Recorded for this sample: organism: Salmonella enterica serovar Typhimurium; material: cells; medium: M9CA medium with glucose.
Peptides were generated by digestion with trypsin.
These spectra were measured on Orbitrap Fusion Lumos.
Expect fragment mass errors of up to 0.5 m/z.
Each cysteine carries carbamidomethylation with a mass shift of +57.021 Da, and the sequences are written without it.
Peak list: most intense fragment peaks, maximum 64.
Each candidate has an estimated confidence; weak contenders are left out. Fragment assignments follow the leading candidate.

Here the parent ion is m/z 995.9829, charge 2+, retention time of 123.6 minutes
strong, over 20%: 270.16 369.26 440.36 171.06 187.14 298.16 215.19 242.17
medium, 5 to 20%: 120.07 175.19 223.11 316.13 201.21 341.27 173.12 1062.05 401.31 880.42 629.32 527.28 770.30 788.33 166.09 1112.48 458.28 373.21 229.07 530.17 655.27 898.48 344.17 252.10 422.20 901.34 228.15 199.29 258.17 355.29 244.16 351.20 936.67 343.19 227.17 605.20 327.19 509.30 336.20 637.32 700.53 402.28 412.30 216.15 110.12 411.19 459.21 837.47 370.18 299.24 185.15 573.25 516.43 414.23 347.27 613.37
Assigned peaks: b_3 = 270.16, b_4 = 369.26, b_5 = 440.36, b_2 = 171.06, a_3 = 242.17, imm F = 120.07, y_2 = 223.11, a_4 = 341.27, b_9-H2O = 880.42, b_6 = 527.28, b_8 = 770.30, y_1 = 166.09, b_11 = 1112.48, b_7 = 655.27, b_9 = 898.48, b_3-H2O = 252.10, b_5-H2O = 422.20, b_4-H2O = 351.20, b_6-H2O = 509.30, y_3 = 336.20, b_7-H2O = 637.32, a_5 = 412.30, b_4 13C = 370.18
Shortlist: {"(ac)-AGVVASQDQVDDLLDSLGF": "90%"}
Modified residues: acetylation on the N-terminus | Calculated mass: 1989.9531 Da | Mass error: -0.9 ppm | Explained intensity: 51% | Precursor neutral mass: 1989.951 Da | Order taken from the database: A1-G2, V10-D11, D12-S16